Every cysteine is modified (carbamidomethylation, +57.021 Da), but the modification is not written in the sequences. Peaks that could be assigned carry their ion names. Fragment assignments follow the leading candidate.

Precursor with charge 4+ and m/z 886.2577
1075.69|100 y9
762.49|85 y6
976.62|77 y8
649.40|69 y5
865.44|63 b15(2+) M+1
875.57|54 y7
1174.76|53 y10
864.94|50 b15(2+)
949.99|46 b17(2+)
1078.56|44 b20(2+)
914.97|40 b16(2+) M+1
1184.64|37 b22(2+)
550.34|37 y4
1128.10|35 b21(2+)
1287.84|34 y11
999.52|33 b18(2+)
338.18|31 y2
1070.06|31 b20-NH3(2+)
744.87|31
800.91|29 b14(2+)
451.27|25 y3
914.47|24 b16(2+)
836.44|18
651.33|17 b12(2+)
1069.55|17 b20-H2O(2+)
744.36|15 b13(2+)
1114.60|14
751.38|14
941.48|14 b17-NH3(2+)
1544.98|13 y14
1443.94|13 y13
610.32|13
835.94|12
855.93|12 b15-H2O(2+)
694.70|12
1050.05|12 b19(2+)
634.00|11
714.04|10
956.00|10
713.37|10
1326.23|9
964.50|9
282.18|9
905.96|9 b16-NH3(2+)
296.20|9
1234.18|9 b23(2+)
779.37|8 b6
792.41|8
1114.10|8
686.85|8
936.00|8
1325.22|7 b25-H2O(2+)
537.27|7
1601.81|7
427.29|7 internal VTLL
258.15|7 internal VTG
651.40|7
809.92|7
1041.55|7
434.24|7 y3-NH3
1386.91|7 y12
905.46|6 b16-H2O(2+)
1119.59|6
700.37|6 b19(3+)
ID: EVPCHRPSPGALWLQVAVTGVLVVTLLVVLYR, very high, 99%
Chemical formula: C165H269N43O41S | Monoisotopic mass: 3541.0007 Da | Cleavages seen: 20 of 31 | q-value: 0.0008 | From protein: Mitochondrial antiviral-signaling protein (MAVS, Q7Z434) | Order not fixed by the main ion series: E1-R6, P7-L12, Y31-R32

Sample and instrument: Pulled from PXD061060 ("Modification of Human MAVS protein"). The sample is from Homo sapiens. Conditions of this sample: strain: HEK293; material: immunoprecipitated MAVS protein gel band; genotype: MAVS overexpression (plasmid transfection); time: 24 h after transfection; extract: MAVS immunoprecipitation, in-gel trypsin digest. For digestion, trypsin was used. Mass spectrometer Orbitrap Exploris 480, fragmentation HCD.